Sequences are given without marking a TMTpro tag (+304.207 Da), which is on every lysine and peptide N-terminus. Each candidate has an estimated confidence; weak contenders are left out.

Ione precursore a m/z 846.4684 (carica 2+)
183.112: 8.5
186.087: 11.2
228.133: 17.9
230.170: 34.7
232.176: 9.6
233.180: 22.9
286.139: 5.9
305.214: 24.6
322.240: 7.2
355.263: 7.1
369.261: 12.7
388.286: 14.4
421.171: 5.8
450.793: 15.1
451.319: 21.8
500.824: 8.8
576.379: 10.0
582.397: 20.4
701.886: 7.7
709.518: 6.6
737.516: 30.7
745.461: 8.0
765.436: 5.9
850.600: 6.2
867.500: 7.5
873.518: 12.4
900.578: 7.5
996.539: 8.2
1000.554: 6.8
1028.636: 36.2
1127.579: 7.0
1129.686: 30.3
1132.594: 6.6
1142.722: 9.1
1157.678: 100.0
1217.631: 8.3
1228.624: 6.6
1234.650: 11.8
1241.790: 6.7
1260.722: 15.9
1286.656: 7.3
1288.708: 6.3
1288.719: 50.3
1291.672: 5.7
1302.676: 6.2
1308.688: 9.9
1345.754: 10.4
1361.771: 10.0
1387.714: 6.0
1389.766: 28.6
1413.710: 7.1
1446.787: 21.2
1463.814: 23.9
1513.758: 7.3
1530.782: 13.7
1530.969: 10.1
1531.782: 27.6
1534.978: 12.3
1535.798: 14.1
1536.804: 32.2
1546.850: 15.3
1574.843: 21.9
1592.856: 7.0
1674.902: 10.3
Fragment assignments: [(1157.68, "b4"), (1288.72, "b5"), (1028.64, "b3"), (737.52, "b1"), (1129.69, "a4"), (1389.77, "b6"), (305.21, "intact tag"), (1574.84, "b8"), (1446.79, "b7"), (228.13, "y2-H2O"), (1260.72, "a5"), (1546.85, "a8"), (1361.77, "a6"), (900.58, "b2"), (709.52, "a1"), (286.14, "y3-NH3"), (421.17, "int(YQE)")]
Call: KYQEMTGQV, probability 99%
Modifications: only the fixed ones | Error: +0.8 ppm | Backbone bonds with an ion: 8 of 8 | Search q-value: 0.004 | From protein: Thyroid hormone-inducible hepatic protein (Thrsp, Q62264) | Protein positions: 141-149 | Neutral mass: 1690.922 Da | Stretches of unproven order: none

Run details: Species: Mus musculus. Sample details: strain: C57BL/6J; genotype: wild type; mixed in run: ages 6, 15, 24 and 30 months. Cleavage enzyme: trypsin. MS/MS acquired on Orbitrap Fusion Lumos.